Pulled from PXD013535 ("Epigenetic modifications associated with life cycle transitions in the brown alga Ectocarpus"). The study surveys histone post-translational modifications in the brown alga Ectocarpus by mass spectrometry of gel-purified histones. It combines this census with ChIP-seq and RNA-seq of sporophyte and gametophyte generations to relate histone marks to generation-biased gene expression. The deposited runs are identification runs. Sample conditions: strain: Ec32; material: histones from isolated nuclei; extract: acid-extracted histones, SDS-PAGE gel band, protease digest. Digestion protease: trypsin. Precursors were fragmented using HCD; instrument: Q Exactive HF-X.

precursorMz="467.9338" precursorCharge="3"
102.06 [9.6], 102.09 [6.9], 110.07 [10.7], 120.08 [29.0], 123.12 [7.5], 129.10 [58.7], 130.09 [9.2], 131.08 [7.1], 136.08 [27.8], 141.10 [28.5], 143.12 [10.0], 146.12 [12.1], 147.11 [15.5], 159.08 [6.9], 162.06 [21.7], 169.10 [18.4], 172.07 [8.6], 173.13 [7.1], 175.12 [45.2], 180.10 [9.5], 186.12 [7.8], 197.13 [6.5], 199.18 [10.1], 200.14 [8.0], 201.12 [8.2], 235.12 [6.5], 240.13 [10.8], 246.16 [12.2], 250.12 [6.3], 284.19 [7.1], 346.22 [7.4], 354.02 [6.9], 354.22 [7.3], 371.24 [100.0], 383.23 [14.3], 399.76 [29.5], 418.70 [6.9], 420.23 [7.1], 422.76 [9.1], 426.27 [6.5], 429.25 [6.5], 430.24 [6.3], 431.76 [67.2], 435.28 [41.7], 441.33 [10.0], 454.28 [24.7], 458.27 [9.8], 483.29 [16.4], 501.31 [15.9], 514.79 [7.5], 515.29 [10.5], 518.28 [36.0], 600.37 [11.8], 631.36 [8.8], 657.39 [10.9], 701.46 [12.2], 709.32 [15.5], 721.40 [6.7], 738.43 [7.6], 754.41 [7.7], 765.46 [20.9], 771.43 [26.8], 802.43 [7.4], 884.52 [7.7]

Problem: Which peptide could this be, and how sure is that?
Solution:
* KASLTVGNIM[+15.9949]PVR (0.99)

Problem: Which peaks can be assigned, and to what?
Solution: 175.12 = y1, 186.12 = y3^2, 200.14 = b2, 354.22 = y3-17, 371.24 = y3, 383.23 = b4-17, 454.28 = y4-64, 483.29 = b5-18, 501.31 = b5, 518.28 = y4, 600.37 = b6, 631.36 = y5, 657.39 = b7, 738.43 = y7-64, 754.41 = b8-17, 771.43 = b8, 802.43 = y7, 884.52 = b9

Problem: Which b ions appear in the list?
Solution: b2, b5, b6, b7, b8 and b9.